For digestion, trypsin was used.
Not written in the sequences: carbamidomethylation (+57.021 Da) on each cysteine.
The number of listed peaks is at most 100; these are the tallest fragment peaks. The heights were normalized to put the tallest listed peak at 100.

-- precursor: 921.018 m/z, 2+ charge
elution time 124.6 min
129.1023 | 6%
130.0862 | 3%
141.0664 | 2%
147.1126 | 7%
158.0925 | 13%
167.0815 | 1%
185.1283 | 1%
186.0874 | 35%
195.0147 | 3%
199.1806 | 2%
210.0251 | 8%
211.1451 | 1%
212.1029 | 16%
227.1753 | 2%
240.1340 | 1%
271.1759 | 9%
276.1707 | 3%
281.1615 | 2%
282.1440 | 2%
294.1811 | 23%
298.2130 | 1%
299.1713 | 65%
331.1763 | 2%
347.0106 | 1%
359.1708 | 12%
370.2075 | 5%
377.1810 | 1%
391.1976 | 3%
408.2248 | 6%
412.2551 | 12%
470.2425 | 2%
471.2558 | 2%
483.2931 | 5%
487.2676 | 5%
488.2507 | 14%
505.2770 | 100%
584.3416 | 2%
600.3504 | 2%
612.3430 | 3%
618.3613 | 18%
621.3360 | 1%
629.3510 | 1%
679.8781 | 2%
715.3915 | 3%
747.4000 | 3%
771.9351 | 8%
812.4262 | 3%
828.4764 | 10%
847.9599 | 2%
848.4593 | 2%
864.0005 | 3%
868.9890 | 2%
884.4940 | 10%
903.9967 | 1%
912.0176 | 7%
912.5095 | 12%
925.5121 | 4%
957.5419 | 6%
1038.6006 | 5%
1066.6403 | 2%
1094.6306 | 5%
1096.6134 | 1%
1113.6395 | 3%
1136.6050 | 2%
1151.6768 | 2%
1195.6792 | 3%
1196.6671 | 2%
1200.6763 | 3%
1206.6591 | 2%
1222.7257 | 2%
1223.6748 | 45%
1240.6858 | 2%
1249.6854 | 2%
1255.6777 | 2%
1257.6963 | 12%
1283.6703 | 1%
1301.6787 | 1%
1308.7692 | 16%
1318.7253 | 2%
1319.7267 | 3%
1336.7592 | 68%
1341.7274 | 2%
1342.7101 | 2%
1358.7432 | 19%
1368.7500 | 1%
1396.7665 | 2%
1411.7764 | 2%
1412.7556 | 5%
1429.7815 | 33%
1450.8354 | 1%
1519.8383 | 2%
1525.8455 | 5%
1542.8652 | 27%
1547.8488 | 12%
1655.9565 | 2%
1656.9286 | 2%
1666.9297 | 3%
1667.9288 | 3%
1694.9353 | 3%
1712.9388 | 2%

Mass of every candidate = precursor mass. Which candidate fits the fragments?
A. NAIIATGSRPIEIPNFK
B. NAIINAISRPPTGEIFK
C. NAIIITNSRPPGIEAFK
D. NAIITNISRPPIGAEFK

Pick A, NAIIATGSRPIEIPNFK.

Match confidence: 99%
Ion assignments: y(4) 505.2770, b(13) 1336.7592, b(3) 299.1713, b(12) 1223.6748, b(2) 186.0874, y(13) 1429.7815, y(14) 1542.8652, y(2) 294.1811, y(12) 1358.7432, y(5) 618.3613, internal-PN 212.1029, a(13) 1308.7692, y(4)-NH3 488.2507, a(2) 158.0925, b(15) 1547.8488, internal-PNF 359.1708, y(11) 1257.6963, precursor-NH3 2+ 912.5095, b(4) 412.2551, b(9) 884.4940, y(15) 2+ 828.4764, a(3) 271.1759, y(14) 2+ 771.9351, y(1) 147.1126, precursor-H2O 2+ 912.0176, y(8) 957.5419, y(3) 408.2248, y(1)-H2O 129.1023, y(13)-NH3 1412.7556, b(11) 1094.6306, y(14)-NH3 1525.8455, b(5) 483.2931, y(4)-H2O 487.2676, y(13) 2+ 715.3915, y(16) 2+ 864.0005, y(1)-NH3 130.0862, y(2)-H2O 276.1707, y(3)-NH3 391.1976, b(16) 1694.9353, y(10) 1200.6763, a(16) M+1 1667.9288, y(6) 747.4000, b(13)-NH3 1319.7267, a(12) 1195.6792, y(9) 1113.6395, a(16) 1666.9297, b(12) 2+ 612.3430, a(11) 1066.6403, b(3)-NH3 282.1440, y(12)-NH3 1341.7274, y(15) 1655.9565, b(12)-NH3 1206.6591, y(12) 2+ 679.8781, b(6) 584.3416, b(16) 2+ M+1 848.4593, b(3)-H2O 281.1615, internal-II 227.1753, y(13)-H2O 1411.7764, internal-II-CO 199.1806, b(16) 2+ 847.9599, y(9)-NH3 1096.6134, internal-AI 185.1283, y(11) 2+ 629.3510, internal-AII 298.2130, internal-PI 211.1451